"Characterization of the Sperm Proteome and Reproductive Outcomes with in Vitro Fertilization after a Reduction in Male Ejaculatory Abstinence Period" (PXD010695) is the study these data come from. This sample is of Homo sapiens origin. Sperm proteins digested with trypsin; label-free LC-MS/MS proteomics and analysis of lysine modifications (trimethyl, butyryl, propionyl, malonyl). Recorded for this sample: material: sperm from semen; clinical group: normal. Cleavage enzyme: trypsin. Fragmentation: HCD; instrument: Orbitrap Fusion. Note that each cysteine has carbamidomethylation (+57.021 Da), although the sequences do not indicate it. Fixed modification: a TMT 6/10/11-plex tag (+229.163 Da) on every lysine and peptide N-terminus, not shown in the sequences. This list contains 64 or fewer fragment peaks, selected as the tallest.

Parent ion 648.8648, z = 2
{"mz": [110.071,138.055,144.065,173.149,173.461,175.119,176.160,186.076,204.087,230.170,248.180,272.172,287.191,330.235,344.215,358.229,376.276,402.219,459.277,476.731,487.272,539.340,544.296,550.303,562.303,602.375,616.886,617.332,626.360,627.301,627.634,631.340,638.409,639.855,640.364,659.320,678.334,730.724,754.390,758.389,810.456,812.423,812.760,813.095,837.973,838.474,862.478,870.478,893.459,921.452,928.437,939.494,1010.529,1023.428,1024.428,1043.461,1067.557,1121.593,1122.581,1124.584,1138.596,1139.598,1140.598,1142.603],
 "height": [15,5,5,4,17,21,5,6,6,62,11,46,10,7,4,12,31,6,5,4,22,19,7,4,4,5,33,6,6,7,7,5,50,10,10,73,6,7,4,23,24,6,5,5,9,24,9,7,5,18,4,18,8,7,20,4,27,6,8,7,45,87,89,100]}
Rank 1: GAEGDVYK
Estimated confidence: 99%
Chemical formula: C52[13C]8H95N11[15N]2O18
Monoisotopic mass: 1295.7127 Da
Bonds covered: 7 of 7
Precursor neutral mass: 1295.715 Da
Residues the ladder does not order: none
Identified fragments:
- 376.28: y1
- 539.34: y2
- 638.41: y3
- 810.46: y5
- 939.49: y6
- 1010.53: y7
- 287.19: b1
- 358.23: b2
- 487.27: b3
- 544.30: b4
- 659.32: b5
- 758.39: b6
- 921.45: b7
- 330.24: a2
- 459.28: a3
- 893.46: a7
- 639.86: prec-H2O++
- 230.17: intact tag